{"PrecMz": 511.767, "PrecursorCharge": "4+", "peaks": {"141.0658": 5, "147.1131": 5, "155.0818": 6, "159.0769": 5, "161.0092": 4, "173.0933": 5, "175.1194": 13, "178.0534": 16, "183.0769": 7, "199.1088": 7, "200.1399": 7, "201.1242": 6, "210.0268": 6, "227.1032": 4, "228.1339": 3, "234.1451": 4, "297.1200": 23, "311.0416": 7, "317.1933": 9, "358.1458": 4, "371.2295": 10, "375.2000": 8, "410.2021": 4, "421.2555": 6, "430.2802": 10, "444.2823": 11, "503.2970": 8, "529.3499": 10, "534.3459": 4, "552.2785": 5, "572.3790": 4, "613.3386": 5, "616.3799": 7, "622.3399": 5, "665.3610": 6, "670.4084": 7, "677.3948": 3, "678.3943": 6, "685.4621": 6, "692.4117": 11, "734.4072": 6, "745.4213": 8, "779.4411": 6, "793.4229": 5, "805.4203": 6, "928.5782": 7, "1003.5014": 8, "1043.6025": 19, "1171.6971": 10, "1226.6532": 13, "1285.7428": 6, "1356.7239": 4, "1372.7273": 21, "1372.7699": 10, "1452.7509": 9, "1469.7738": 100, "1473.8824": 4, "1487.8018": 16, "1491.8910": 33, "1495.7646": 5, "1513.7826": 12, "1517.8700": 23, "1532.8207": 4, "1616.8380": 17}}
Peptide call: EANLFPEQQNKEIKAER
How sure: very high, 99%
Mods: none; Calculated mass: 2043.0385 Da; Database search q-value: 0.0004; Species: Saccharomyces cerevisiae; Neutral mass: 2043.039 Da; Residues whose order the peaks leave open: E1-L4, Q8-K11, A15-E16
Assigned peaks:
173.0933	a2
175.1194	y1
183.0769	b2-H2O
297.1200	b3-H2O
371.2295	internal KEI
375.2000	y3
410.2021	b4-H2O
503.2970	y4
613.3386	y10-H2O++
616.3799	y5
622.3399	y10++
745.4213	y6
1226.6532	y10-NH3
1372.7273	y11
1452.7509	y12-NH3
1469.7738	y12
1616.8380	y13

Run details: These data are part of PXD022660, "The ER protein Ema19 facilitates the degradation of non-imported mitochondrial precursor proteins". The study's record names Chlamydomonas reinhardtii and Saccharomyces cerevisiae. The study asks how the ER membrane protein Ema19 affects the fate of mitochondrial precursor proteins that fail to be imported in yeast. The sample: material: cell lysate; medium: full medium with 2% glucose; extract: GFP-Trap co-immunoprecipitation, on-bead tryptic digest. Digestion enzyme: trypsin. These spectra were measured on Q Exactive HF. Where isotope peaks gave a fragment's charge, it was converted to its singly charged m/z.